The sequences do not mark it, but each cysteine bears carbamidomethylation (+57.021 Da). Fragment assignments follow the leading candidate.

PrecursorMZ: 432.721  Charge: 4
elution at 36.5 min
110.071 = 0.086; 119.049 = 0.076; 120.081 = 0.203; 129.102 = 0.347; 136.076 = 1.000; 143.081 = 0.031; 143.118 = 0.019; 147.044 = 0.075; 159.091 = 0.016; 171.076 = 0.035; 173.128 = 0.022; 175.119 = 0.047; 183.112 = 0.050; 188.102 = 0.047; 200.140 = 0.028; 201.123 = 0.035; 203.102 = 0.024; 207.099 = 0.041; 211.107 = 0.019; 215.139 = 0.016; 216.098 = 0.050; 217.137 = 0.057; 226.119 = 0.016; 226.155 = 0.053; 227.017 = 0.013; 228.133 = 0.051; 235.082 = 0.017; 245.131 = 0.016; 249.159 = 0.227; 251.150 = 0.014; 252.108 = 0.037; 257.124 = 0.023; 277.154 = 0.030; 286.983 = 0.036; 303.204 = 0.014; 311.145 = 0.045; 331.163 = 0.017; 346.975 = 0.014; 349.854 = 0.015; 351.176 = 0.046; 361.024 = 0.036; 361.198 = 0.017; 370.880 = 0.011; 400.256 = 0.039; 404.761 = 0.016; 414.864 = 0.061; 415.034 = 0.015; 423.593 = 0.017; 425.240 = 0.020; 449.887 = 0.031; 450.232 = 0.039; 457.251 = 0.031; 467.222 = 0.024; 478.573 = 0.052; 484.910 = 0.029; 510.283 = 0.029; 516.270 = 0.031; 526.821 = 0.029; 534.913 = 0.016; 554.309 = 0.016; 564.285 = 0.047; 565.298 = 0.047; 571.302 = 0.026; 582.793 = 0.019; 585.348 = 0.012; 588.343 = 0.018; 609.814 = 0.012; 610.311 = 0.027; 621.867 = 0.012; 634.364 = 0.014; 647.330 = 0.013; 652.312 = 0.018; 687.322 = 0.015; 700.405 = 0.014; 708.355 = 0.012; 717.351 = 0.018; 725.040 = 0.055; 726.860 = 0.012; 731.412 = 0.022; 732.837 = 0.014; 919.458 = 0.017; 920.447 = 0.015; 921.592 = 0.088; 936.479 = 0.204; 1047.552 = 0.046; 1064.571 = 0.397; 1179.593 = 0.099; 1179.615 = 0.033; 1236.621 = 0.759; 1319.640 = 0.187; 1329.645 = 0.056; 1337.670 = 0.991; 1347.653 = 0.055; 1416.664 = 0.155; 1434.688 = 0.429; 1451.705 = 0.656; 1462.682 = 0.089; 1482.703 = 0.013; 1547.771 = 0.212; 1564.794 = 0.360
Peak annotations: 175.119 y1, 361.198 y2, 936.479 y7, 1064.571 y8, 1179.593 y9, 1236.621 y10, 1337.670 y11, 1451.705 y12, 1564.794 y13, 277.154 b2, 919.458 y7-NH3, 1047.552 y8-NH3, 609.814 y10-H2O++, 1434.688 y12-NH3, 717.351 y12-H2O++, 1547.771 y13-NH3, 249.159 a2, 188.102 int NT-CO, 200.140 int LN-CO, 216.098 int NT, 228.133 int LN, 331.163 int DKS, 120.081 F immonium, 136.076 Y immonium, 159.091 W immonium
Ranking: {"YLNTGDKSNFARWR": "very high"}
Formula: C77H114N24O22 | Calculated monoisotopic mass: 1726.8540 Da | Bonds covered: 9 of 13 | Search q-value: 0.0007 | Source protein: Pancreatic triacylglycerol lipase (Pnlip, Q6P8U6) | Position in protein: 343-356

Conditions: The sample comes from Mus musculus. Sample details: extract: 80% acetonitrile supernatant, HLB solid phase extraction, reduced and alkylated peptides. Protease: none. Instrument = Q Exactive.